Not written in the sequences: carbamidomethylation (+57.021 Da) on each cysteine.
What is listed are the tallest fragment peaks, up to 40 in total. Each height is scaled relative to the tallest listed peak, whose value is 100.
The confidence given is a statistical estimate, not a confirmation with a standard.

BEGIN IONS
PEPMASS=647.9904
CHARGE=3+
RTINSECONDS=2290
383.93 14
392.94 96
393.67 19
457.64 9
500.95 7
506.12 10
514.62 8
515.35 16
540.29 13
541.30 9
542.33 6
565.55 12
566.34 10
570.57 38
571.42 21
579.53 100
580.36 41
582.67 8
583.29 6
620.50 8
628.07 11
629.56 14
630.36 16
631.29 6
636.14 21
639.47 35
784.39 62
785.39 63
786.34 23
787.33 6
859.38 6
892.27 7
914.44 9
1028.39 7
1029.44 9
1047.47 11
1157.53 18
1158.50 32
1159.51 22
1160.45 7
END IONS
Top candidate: AEGEKVGLMLEHGGLMRD
Est. probability: 90%
PTMs: none; Calculated monoisotopic mass: 1940.9448 Da; Bond coverage: 4 of 17
Peaks accounted for:
| m/z | ion |
|---|---|
| 785.39 | y7 |
| 393.67 | y7++ |
| 914.44 | y8 |
| 457.64 | y8++ |
| 1158.50 | y10 |
| 636.14 | y11++ |
| 784.39 | b8 |
| 392.94 | b8++ |
| 1028.39 | b10 |
| 1157.53 | b11 |
| 630.36 | y6-H2O |
| 514.62 | b10++ or y9++ |
| 579.53 | b11++ or y10++ |
| 786.34 | y7 13C |
| 1159.51 | y10 13C |

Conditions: Run on Orbitrap Fusion ETD, fragmented with CID. The fragment scans are low resolution (about ±0.5 m/z). No biological sample was used; the peptides were synthesised.